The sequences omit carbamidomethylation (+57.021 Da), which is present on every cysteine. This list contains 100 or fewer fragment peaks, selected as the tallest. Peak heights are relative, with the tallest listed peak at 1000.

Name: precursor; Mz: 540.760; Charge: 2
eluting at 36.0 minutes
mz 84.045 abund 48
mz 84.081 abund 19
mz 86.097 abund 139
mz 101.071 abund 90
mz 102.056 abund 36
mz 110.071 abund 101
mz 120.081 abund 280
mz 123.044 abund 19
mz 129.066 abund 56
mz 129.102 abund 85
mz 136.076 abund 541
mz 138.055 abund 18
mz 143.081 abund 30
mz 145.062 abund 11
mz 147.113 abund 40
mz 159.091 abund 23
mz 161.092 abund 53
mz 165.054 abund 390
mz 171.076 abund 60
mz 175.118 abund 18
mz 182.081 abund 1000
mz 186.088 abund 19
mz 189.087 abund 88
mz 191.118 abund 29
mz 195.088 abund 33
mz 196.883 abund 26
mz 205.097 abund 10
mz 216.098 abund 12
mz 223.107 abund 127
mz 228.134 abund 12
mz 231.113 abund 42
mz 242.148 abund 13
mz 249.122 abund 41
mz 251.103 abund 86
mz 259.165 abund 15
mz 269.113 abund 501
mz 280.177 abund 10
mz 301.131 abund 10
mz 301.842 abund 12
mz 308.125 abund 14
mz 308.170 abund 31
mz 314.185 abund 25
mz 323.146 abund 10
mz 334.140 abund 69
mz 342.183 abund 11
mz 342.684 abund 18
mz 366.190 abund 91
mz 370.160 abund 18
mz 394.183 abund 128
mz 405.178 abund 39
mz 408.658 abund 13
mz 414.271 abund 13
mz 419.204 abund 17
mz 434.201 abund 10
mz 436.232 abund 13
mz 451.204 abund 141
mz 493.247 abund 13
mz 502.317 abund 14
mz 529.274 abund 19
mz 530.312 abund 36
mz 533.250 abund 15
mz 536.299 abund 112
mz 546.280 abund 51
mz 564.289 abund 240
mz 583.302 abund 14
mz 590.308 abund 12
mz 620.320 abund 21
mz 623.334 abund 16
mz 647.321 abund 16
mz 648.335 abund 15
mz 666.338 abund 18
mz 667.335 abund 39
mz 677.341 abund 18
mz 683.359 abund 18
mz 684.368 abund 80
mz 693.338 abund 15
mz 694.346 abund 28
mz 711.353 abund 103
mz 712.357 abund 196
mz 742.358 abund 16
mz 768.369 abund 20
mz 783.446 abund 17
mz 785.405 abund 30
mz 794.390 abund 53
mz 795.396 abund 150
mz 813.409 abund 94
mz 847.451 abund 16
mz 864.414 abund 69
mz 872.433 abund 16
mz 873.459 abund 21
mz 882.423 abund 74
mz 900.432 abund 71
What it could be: {"GAGAHGIFTSY": "secure, 98%"}
Modifications: none; Chemical formula: C49H69N13O15; Monoisotopic mass: 1079.5036 Da; Share of listed intensity explained: 61%; Bond coverage: 8 of 10; Specificity: one end was not made by the enzyme; Residues the ladder does not order: G1-A2, A4-H5
Interpreted peaks: 86.097 L/I immonium, 101.071 a2, 110.071 H immonium, 120.081 F immonium, 129.066 b2, 136.076 Y immonium, 161.092 internal TS-CO, 171.076 internal TS-H2O, 182.081 y1, 186.088 b3, 189.087 internal TS, 195.088 internal HG, 231.113 internal FT-H2O, 249.122 internal FT, 251.103 y2-H2O, 269.113 y2, 308.170 internal HGI, 323.146 internal GAHG, 366.190 a5, 370.160 y3, 394.183 b5, 451.204 b6, 546.280 b7-H2O, 564.289 b7, 683.359 a8, 711.353 b8, 794.390 b9-H2O

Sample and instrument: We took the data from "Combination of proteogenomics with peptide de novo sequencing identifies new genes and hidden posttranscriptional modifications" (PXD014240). Sample species: Sordaria macrospora. Sample details: strain: R19027 (wild type); genotype: wild type; genome: PRJNA391581; material: mycelium; time: 7 days; medium: BMM liquid medium; method: trypsin digestion, pH 8. Peptides were produced with trypsin as the protease.